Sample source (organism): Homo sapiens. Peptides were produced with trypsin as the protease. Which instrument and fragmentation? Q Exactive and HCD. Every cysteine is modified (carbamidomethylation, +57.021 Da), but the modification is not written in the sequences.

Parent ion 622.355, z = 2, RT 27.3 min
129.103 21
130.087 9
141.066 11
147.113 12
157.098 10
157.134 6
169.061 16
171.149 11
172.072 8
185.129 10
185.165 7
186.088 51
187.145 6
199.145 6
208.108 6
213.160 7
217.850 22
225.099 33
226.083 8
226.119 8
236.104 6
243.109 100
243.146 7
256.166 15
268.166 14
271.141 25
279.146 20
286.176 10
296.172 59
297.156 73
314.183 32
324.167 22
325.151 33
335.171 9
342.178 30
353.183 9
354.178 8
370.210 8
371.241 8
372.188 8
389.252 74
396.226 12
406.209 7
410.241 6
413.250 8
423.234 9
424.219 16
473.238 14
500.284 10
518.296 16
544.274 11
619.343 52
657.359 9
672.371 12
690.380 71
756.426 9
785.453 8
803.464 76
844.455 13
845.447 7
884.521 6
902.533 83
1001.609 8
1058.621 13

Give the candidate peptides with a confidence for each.
ANGVVLATEK[GG]K
P(correct): 99%

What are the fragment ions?
* 129.103 = y1-H2O
* 130.087 = y1-NH3
* 147.113 = y1
* 157.098 = GV internal
* 157.134 = LA-CO internal
* 169.061 = b2-NH3
* 171.149 = VV-CO internal
* 172.072 = NG internal
* 185.129 = LA internal
* 185.165 = VL-CO internal
* 186.088 = b2
* 199.145 = VV internal
* 213.160 = VL internal
* 225.099 = b3-H2O
* 226.083 = b3-NH3
* 243.109 = b3
* 256.166 = GVV internal
* 268.166 = LAT-H2O internal
* 271.141 = NGV internal
* 286.176 = LAT internal
* 314.183 = a4
* 324.167 = b4-H2O
* 325.151 = b4-NH3
* 342.178 = b4
* 354.178 = EK[GG]-H2O internal
* 370.210 = NGVV internal
* 371.241 = y2-H2O
* 372.188 = EK[GG] internal
* 389.252 = y2
* 423.234 = b5-H2O
* 424.219 = b5-NH3
* 473.238 = TEK[GG] internal
* 500.284 = y3-H2O
* 518.296 = y3
* 544.274 = ATEK[GG] internal
* 619.343 = y4
* 672.371 = y5-H2O
* 690.380 = y5
* 785.453 = y6-H2O
* 803.464 = y6
* 884.521 = y7-H2O
* 902.533 = y7
* 1001.609 = y8
* 1058.621 = y9

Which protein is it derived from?
Proteasome subunit alpha type-2 (PSMA2, P25787), residues 41 to 51.

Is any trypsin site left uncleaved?
Missed cleavages: none.

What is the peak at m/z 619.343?
The peak at m/z 619.343 belongs to y4, i.e. the last 4 residues (TEKK), charge 1+.

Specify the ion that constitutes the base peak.
Peak at m/z 243.109, assigned b3: the first 3 residues (ANG), charge 1+.